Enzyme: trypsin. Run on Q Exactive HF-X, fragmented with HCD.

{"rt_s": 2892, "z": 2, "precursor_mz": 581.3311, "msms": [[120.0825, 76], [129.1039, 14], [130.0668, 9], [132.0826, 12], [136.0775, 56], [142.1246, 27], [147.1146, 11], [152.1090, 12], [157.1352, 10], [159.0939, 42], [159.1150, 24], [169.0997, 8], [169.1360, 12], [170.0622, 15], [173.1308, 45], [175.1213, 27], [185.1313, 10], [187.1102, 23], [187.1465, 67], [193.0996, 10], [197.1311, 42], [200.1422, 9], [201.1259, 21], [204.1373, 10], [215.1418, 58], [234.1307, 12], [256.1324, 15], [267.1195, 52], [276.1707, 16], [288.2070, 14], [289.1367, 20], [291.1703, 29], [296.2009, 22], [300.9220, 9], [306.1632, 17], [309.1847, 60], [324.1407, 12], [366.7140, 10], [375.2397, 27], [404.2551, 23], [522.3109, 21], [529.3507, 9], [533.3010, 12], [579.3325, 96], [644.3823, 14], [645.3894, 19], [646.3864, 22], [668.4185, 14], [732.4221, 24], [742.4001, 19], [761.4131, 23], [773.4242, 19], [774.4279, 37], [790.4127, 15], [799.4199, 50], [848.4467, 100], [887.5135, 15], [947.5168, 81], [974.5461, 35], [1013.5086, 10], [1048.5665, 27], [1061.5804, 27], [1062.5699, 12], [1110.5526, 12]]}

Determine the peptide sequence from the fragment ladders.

The precursor at m/z 581.3311, charge 2+, has a neutral mass of 1160.648 Da.

Series: y; read from: C-terminus; start: water plus a proton (19.018):
y1 147.1146: +128.0968 = K
y2 204.1373: +57.0227 = G
y3 291.1703: +87.0330 = S
y4 404.2551: +113.0848 = L/I
y5 533.3010: +129.0459 = E
y6 646.3864: +113.0854 = L/I
y7 761.4131: +115.0267 = D
y8 848.4467: +87.0336 = S
y9 947.5168: +99.0701 = V
y10 1048.5665: +101.0497 = T
What is left from the last y ion to MH+: 113.09 = L/I

Matched to LTVSDLELSGK, 1160.629 Da calc. Note that the steps do not separate L from I.

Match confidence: 99%
Ions assigned:
129.1039 y1-H2O
147.1146 y1
187.1102 y2-NH3
187.1465 a2
197.1311 b2-H2O
204.1373 y2
215.1418 b2
291.1703 y3
296.2009 b3-H2O
404.2551 y4
533.3010 y5
646.3864 y6
761.4131 y7
848.4467 y8
947.5168 y9
1048.5665 y10